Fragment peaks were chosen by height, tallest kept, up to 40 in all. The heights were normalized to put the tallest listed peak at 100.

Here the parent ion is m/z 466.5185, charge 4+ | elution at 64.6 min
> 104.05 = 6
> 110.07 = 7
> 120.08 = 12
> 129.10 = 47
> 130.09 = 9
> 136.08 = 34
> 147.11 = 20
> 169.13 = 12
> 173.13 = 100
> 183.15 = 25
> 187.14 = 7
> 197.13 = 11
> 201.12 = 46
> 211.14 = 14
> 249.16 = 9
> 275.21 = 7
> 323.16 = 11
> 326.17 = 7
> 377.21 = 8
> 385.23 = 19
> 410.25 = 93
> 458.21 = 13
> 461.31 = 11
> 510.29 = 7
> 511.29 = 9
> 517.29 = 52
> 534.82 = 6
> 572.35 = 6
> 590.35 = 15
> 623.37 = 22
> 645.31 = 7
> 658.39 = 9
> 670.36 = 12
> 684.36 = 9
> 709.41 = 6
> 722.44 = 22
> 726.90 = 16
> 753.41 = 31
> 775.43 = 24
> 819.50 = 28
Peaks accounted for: y1 +K (147.11), y2 +K (275.21), y4 +SV (461.31), y5 +E (590.35), y6 +Y (753.41), y6++ (377.21), y11++ (670.36), y12++ +L (726.90), y13++ +P (775.43), y13+++ (517.29), b2 +SL (201.12), y1-H2O (129.10), y1-NH3 (130.09), a2 (173.13), internal PLD (326.17), internal PLDKET (684.36), immonium Y (136.08)
Sequence: SLIPLDKETIYESVKK
P(correct): 99%
Alternatives: none
Modified residues: none
Elemental formula: C85H143N19O27
Error: +2.6 ppm
Intensity explained: 55%
Bonds covered: 9 of 15
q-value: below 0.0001
Neutral mass: 1862.045 Da
Likely interfering peptide: IPVIVTYK, charge 2, m/z 466.79; its peaks: b2 (211.14), y4 (510.29), y5 (623.37), y6 (722.44), y7 (819.50)

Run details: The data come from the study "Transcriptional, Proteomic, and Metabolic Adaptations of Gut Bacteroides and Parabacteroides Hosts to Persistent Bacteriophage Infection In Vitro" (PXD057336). Pellets and lyophilized supernatants were lysed in SDS/TEAB, reduced with DTT, alkylated with IAA and trypsin-digested on S-Trap columns. 1D nanoLC-MS/MS ran on a 75 cm C18 column with a 140 min gradient on an Orbitrap Exploris 480, top-15 DDA. The sample was digested using trypsin. Run on Orbitrap Exploris 480, fragmented with HCD.